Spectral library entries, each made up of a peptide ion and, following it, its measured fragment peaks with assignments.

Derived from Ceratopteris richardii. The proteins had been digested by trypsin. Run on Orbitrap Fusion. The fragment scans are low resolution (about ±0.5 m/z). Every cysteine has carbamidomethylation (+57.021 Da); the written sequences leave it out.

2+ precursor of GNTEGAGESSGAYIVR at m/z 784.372
277.0 52
324.0 52
385.5 78
387.2 130 y3
395.2 73
410.2 65
413.2 56
530.4 68 b6
548.9 54
550.4 140 y4
568.5 54
574.4 65
603.8 81
618.3 58
640.7 105
667.2 59
675.6 143
677.3 99
678.6 140 y6
682.0 53
688.5 67
691.8 56
699.0 192 y14^2
703.3 93
704.7 72
711.0 117
711.8 75
712.9 113
730.6 103
731.2 111
736.1 68
739.0 181
746.0 63
748.0 292
748.7 298
753.3 73
754.8 86
756.7 285
758.6 113
761.1 283
761.9 138
765.5 446 y7
766.2 999
767.2 232
769.2 120
775.6 436 parent-H2O^2
776.4 109
838.4 123
945.5 72
959.6 133
980.4 56
985.6 90
996.3 83
1015.1 94
1018.4 92 b12
1038.5 233 y10
1039.5 52 y10 M+1
1109.5 95 y11
1113.1 55
1113.9 90
1166.7 66 y12
1167.5 56 y12 M+1
1179.9 66
1213.3 61
Est. probability: 99%